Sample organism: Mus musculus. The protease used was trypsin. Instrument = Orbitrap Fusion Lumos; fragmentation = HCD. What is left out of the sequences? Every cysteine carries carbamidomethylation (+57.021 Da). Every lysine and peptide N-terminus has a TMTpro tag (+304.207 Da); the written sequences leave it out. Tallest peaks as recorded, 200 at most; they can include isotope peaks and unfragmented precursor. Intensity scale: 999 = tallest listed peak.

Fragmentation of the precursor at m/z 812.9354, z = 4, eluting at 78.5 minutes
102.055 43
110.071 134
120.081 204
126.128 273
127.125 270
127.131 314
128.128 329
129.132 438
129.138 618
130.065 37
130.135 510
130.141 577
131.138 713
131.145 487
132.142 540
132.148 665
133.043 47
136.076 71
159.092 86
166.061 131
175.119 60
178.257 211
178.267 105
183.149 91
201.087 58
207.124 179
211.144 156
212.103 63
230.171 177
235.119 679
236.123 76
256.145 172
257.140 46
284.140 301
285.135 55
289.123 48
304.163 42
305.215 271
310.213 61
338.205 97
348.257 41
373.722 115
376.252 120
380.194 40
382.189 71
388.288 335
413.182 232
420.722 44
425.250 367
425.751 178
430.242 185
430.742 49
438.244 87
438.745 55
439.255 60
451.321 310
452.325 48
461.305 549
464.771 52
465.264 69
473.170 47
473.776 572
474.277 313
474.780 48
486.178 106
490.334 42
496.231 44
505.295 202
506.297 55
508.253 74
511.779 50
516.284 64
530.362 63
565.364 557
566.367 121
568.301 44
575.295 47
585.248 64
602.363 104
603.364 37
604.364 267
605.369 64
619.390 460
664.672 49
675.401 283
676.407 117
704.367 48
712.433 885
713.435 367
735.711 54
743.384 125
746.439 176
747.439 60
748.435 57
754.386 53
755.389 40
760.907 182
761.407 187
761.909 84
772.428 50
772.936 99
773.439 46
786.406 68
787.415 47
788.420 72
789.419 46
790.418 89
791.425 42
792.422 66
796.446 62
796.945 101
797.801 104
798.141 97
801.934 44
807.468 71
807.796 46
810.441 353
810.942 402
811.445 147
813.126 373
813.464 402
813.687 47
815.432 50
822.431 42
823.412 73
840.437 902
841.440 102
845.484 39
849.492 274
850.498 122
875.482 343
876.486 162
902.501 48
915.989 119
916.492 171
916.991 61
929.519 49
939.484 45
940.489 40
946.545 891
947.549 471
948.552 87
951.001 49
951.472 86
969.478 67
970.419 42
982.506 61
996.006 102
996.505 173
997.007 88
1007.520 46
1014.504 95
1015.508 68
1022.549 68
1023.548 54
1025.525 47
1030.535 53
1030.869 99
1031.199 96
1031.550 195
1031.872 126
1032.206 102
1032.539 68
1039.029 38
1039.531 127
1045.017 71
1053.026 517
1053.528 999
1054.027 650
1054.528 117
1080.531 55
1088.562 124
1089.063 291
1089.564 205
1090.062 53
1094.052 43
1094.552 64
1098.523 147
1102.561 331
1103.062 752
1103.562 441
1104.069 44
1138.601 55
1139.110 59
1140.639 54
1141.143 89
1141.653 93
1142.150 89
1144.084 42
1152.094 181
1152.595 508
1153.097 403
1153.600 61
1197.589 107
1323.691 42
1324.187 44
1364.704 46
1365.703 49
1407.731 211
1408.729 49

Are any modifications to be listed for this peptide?
Modifications to report: none.

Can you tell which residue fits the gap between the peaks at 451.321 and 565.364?
Taking the difference yields 114.043, in agreement with asparagine (N), residue mass 114.043.

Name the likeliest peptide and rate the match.
AEVAAEFLNDRVPNCNVVPHFNK - 99%

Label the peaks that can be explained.
immonium E: 102.055
immonium H: 110.071
immonium F: 120.081
reporter: 126.128
reporter: 127.125
reporter: 127.131
reporter: 128.128
reporter: 129.132
reporter: 129.138
reporter: 130.135
reporter: 130.141
reporter: 131.138
reporter: 131.145
reporter: 132.142
reporter: 132.148
immonium C(cam): 133.043
cleaved tag: 305.215
a1: 348.257
b1: 376.252
internal PHF: 382.189
y4++: 425.250
y4++ M+1: 425.751
y1: 451.321
y1 M+1: 452.325
y5-NH3++: 465.264
y5++: 473.776
y5++ M+1: 474.277
y5++ M+2: 474.780
internal PNCN: 486.178
internal PHFN: 496.231
b2: 505.295
b2 M+1: 506.297
y2: 565.364
y2 M+1: 566.367
internal PNCNV: 585.248
b3: 604.364
b3 M+1: 605.369
b4: 675.401
b4 M+1: 676.407
y3: 712.433
y3 M+1: 713.435
b5: 746.439
b5 M+1: 747.439
b11++: 760.907
b11++ M+1: 761.407
b11++ M+2: 761.909
b12-NH3++: 801.934
b12++: 810.441
b12++ M+1: 810.942
b12++ M+2: 811.445
y11++: 815.432
y4: 849.492
y4 M+1: 850.498
b6: 875.482
b6 M+1: 876.486
b14++: 915.989
b14++ M+1: 916.492
b14++ M+2: 916.991
y5-NH3: 929.519
y5: 946.545
y5 M+1: 947.549
y5 M+2: 948.552
b15++: 996.006
b15++ M+1: 996.505
b15++ M+2: 997.007
b7: 1022.549
b7 M+1: 1023.548
b16++: 1053.026
b16++ M+1: 1053.528
b16++ M+2: 1054.027
b16++ M+3: 1054.528
b17-NH3++: 1094.052
b17-NH3++ M+1: 1094.552
b17++: 1102.561
b17++ M+1: 1103.062
b17++ M+2: 1103.562
b17++ M+3: 1104.069
b18++: 1152.094
b10: 1364.704
b10 M+1: 1365.703